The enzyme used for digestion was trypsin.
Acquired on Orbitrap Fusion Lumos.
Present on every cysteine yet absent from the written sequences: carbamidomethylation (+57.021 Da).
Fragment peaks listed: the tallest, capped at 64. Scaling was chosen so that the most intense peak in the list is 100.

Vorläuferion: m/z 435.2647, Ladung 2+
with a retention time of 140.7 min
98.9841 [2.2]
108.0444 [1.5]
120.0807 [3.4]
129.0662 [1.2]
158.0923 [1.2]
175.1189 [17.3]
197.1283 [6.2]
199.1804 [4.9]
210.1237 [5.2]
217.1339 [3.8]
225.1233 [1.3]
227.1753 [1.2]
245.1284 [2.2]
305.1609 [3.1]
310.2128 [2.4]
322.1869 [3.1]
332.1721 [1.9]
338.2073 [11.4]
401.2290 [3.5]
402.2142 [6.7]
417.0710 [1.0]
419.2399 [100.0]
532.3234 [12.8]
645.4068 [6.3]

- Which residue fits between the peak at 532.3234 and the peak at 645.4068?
  Difference 113.0834, in line with leucine or isoleucine (L/I) (residue mass 113.0841).

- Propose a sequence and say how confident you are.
  [-17.0265]-QILLPFR [very strong]

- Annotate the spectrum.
  120.08 (imm(F)) | 158.09 (y1-NH3) | 175.12 (y1) | 197.13 (a2) | 199.18 (int IL-CO) | 217.13 (int PF-CO) | 225.12 (b2) | 227.18 (int IL) | 245.13 (int PF) | 305.16 (y2-NH3) | 310.21 (a3) | 322.19 (y2) | 338.21 (b3) | 401.23 (y3-H2O) | 402.21 (y3-NH3) | 419.24 (y3) | 532.32 (y4) | 645.41 (y5)

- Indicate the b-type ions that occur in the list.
  b2 and b3.

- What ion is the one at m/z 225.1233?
  The ion b2 gives the peak at m/z 225.1233; it corresponds to the first 2 residues (QI), charge 1+.

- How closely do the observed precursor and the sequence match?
  Against the calculated m/z of 435.2658, the error is -2.6 ppm.